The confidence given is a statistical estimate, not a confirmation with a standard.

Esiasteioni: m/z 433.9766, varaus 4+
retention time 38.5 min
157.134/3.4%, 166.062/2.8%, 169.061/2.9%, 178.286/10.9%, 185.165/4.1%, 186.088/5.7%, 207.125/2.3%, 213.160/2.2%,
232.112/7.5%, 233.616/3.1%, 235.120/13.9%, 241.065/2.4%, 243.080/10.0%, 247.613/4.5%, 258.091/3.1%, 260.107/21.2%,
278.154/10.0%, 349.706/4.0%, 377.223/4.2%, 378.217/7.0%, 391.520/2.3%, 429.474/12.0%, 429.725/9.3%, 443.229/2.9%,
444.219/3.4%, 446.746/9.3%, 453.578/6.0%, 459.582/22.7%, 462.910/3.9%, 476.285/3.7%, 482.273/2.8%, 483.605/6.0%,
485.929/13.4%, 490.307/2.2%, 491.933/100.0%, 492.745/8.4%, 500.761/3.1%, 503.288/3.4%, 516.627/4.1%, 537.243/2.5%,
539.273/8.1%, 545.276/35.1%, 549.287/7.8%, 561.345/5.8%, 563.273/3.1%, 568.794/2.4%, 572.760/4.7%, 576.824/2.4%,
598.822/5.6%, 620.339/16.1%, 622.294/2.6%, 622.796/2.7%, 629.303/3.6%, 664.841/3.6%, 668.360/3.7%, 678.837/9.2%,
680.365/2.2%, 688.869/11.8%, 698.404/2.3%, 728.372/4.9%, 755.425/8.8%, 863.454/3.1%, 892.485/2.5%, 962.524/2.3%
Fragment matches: {"y2 +MK": 278.154, "y3 +V": 377.223, "y4 +L": 490.307, "y5 +A": 561.345, "y6 +H": 698.404, "y6²⁺": 349.706, "y7 +G": 755.425, "y7²⁺": 378.217, "y8 +H": 892.485, "y8²⁺": 446.746, "y9²⁺ +L": 503.288, "y10²⁺ +F": 576.824, "y11²⁺ +S": 620.339, "y12²⁺ +H": 688.869, "y12³⁺": 459.582, "y13³⁺ +P": 491.933, "y14³⁺ +C(cam)": 545.276, "b2 +VC(cam)": 260.107, "b4²⁺ +PH": 247.613, "b10³⁺": 391.520, "b11²⁺ +A": 622.294, "b12²⁺ +L": 678.837, "b13²⁺ +V": 728.372, "a2": 232.112, "prec-H2O⁴⁺": 429.474, "prec-NH3⁴⁺": 429.725, "internal-LV-CO": 185.165, "internal-PH-CO": 207.125, "internal-LV": 213.160, "internal-PH": 235.120, "internal-C(cam)P": 258.091, "b11²⁺ M+1": 622.796}
Top candidate: VC(cam)PHSFLHGHALVMK
Conf.: firm
Modified residues: carbamidomethylation on C2 | Bond coverage: 13 of 14 | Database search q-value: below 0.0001 | Source protein: Transcription-repair-coupling factor (mfd, P30958) | Neutral mass: 1731.877 Da | Order taken from the database: M14-K15

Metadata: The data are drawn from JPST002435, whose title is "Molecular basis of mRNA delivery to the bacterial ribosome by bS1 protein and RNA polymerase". The sample under study is from Escherichia coli. Sample details: fraction: peptide SEC fraction 10. Enzymatic digestion was performed using trypsin. Instrument: Orbitrap Fusion Lumos; fragmentation: HCD.